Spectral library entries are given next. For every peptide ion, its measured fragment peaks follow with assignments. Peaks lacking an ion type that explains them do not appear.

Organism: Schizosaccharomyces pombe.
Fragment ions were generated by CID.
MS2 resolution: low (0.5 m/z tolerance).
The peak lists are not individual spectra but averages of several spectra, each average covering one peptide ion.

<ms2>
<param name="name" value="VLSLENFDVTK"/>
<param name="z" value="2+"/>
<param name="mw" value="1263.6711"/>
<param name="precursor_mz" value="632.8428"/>
<mz_values>185.20 213.20 248.20 282.20 300.20 347.30 395.30 462.30 517.90 524.30 526.80 542.30 583.40 609.40 610.40 623.80 723.30 724.40 786.40 787.30 803.40 834.40 852.40 853.40 918.40 965.40 966.50 999.40 1017.50 1018.60 1034.40 1052.40 1053.50 1118.50</mz_values>
<intensity_values>0.036 0.070 0.045 0.031 0.037 0.031 0.041 0.096 0.134 0.031 0.083 0.040 0.065 0.065 0.017 0.830 0.222 0.028 0.043 0.014 0.029 0.103 0.346 0.046 0.034 0.140 0.025 0.031 0.054 0.015 0.026 1.000 0.166 0.028</intensity_values>
<annotation>"a2" "b2" "y2" "b3-H2O" "b3" "y3" "b4-H2O" "y4" "y9-H2O++" "b5-H2O" "y9++" "b5" "y10++" "y5" "y5 M+1" "precursor-H2O++" "y6" "y6 M+1" "b7-NH3" "b7-NH3 M+1" "b7" "y7-H2O" "y7" "y7 M+1" "b8" "y8" "y8 M+1" "b9-H2O" "b9" "b9 M+1" "y9-H2O" "y9" "y9 M+1" "b10"</annotation>
</ms2>
Confidence: secure, 99%